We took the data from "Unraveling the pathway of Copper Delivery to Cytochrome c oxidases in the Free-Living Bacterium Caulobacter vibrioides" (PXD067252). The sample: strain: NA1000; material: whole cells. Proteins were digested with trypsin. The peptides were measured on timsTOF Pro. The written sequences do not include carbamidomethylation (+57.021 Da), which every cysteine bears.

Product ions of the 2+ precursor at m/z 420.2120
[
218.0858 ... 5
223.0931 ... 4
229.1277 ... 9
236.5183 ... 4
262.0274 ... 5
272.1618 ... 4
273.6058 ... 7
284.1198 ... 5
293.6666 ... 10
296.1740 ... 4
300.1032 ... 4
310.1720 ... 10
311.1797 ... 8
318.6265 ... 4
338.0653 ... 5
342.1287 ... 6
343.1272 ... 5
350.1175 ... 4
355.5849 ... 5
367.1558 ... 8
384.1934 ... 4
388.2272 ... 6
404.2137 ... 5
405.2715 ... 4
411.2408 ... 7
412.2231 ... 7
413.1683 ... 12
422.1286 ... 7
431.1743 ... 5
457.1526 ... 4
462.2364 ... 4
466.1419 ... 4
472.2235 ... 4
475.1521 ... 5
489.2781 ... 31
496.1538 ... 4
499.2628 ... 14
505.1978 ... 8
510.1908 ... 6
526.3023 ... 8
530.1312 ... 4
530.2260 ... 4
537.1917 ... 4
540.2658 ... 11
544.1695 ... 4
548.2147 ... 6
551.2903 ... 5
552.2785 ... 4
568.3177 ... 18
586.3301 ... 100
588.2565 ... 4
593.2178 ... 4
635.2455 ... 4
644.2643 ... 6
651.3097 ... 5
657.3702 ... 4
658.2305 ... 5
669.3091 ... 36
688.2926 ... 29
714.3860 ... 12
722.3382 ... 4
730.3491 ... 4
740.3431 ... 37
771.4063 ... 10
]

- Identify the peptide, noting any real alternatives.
  1. VAEETYK	probable

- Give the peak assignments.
  y2 310.1720, y4 540.2658, y5 669.3091, y6 740.3431, y5-H2O 651.3097, y6-H2O 722.3382, a3 272.1618

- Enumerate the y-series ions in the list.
  y2, y4, y5 and y6.

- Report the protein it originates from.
  Aminopeptidase N (CCNA_03680, A0A0H3CCT8), residues 840 to 846.